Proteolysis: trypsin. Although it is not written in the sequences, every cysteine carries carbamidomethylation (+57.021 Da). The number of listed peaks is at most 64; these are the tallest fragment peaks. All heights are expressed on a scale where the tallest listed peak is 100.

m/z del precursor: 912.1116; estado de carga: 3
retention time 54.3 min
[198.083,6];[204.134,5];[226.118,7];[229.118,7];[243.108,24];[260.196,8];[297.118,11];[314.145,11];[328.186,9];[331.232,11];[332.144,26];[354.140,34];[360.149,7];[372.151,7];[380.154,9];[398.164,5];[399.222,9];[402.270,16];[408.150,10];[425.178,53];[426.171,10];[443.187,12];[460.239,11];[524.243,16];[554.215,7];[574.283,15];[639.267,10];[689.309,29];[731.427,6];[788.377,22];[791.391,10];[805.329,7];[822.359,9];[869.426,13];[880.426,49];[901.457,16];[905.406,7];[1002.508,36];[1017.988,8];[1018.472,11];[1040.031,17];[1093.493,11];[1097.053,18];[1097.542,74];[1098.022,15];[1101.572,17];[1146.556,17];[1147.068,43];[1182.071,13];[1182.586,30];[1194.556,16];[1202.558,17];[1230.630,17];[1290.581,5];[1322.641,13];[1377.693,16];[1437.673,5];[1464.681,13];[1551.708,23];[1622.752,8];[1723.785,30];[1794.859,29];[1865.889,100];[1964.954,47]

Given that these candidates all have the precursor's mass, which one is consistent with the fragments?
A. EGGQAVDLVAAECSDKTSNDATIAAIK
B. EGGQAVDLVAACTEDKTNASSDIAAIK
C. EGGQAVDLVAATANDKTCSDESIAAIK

Answer: C
Matched b and y ions per candidate: 14 for A, 14 for B and 20 for C.

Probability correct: 0.99
Fragment assignments:
internal-DL 229.118
internal-GGQ 243.108
y2 260.196
internal-GGQA 314.145
internal-VDL 328.186
y3 331.232
b4-18 354.140
b4 372.151
internal-AVDL 399.222
y4 402.270
b5-18 425.178
b5 443.187
b6-18 524.243
b7-18 639.267
y7 731.427
b9 869.426
y21(2+) 1097.053
y22(2+) 1146.556
y23(2+) 1182.071
y11 1194.556
b24(2+) 1202.558
y12 1322.641
y13 1437.673
y14 1551.708
y15 1622.752
y16 1723.785
y17 1794.859
y18 1865.889
y19 1964.954